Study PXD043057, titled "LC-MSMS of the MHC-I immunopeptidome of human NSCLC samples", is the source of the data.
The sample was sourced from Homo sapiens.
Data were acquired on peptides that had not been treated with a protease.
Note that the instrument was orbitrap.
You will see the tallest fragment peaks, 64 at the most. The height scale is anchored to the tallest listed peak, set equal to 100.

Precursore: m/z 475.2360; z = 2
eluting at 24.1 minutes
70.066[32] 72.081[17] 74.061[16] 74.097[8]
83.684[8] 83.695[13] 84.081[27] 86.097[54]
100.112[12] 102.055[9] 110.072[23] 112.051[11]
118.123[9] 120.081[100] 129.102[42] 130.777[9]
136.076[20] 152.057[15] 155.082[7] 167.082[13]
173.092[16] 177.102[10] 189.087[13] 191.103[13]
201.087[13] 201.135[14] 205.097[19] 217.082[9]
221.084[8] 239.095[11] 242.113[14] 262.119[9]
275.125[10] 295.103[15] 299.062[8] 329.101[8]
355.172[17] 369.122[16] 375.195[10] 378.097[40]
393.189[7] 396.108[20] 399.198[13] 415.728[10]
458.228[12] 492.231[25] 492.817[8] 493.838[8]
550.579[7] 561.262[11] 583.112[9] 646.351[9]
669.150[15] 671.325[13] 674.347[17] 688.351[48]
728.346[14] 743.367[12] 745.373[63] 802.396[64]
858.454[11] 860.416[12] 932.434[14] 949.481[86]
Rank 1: FGGPVHHQA, 99%
Modifications: none
Cleavages seen: 6 of 8
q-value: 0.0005
From protein: ELAV-like protein 1 (ELAVL1, Q15717)
Labelled peaks: imm(P) (70.066); imm(V) (72.081); imm(H) (110.072); imm(F) (120.081); a2 (177.102); y2-NH3 (201.087); b2 (205.097); b3 (262.119); y3 (355.172); y8-NH3++ (393.189); y4 (492.231); y6-NH3 (671.325); y6 (688.351); y7-NH3 (728.346); y7 (745.373); y8 (802.396); b8 (860.416)